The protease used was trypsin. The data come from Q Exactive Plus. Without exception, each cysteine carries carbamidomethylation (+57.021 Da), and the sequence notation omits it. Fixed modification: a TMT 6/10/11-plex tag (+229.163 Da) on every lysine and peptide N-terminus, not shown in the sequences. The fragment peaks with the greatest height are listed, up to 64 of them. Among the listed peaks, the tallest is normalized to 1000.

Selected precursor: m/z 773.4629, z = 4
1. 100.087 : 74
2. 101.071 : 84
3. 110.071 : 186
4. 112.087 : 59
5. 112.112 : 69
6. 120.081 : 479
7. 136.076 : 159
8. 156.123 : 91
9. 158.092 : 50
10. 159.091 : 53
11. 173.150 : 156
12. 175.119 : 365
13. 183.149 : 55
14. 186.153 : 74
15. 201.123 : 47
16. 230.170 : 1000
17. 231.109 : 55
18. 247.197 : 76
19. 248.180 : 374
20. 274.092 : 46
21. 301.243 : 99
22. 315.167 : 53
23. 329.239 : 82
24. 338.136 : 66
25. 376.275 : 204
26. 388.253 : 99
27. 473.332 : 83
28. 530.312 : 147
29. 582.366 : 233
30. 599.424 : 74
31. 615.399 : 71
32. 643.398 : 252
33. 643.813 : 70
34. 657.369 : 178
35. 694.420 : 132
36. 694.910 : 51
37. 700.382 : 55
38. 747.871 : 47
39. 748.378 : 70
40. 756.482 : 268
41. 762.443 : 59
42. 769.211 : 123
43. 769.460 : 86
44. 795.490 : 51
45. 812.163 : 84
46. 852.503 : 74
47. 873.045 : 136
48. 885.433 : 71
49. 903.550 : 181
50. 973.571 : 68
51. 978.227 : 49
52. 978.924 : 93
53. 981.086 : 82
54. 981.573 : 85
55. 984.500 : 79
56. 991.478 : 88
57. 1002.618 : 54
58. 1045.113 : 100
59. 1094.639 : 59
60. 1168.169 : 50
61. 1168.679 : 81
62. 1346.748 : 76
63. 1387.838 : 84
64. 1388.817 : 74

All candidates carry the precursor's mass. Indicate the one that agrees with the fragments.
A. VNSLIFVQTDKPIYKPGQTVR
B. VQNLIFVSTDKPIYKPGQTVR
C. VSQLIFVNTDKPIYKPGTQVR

Selected: A, VNSLIFVQTDKPIYKPGQTVR. b and y ions matched to peaks: 19 for A, 11 for B and 11 for C.

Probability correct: 99%
Fragment matches: imm. Q at 101.07, imm. R-NH3 at 112.09, imm. F at 120.08, imm. Y at 136.08, y1-NH3 at 158.09, y1 at 175.12, int(SL) at 201.12, whole tag at 230.17, a1 at 301.24, int(NSL) at 315.17, b1 at 329.24, b3 at 530.31, y11³⁺ at 582.37, a4 at 615.40, b4 at 643.40, y6 at 657.37, y10²⁺ at 694.42, b5 at 756.48, p-NH3⁴⁺ at 769.21, p-NH3⁴⁺ isotope at 769.46, b15³⁺ at 812.16, b11²⁺ at 852.50, y11²⁺ at 873.05, b6 at 903.55, y13²⁺ at 981.09, b7 at 1002.62, y14²⁺ at 1045.11, y15²⁺ at 1094.64, y16²⁺ at 1168.17, y16²⁺ isotope at 1168.68, b10 at 1346.75, y10 at 1387.84